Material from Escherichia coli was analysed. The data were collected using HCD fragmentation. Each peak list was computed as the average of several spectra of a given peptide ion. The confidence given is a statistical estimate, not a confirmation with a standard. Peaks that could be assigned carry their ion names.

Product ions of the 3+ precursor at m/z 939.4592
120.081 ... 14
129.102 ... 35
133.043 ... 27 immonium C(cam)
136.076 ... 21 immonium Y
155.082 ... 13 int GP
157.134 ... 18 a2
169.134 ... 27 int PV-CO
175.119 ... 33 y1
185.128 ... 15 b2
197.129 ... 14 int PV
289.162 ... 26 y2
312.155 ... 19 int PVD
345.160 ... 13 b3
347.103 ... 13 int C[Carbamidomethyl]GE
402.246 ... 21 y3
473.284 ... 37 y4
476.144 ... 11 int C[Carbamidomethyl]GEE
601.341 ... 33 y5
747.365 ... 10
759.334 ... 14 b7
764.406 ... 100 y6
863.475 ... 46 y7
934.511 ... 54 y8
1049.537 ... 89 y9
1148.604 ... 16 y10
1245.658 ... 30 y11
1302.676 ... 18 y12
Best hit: LAC[Carbamidomethyl]GEEVKAEAANGNGPVDAVYQAINR, probability 99%
Mods: carbamidomethylation on C3
Calculated monoisotopic mass: 2815.3559 Da
Explained intensity: 92%
Cleavages seen: 15 of 26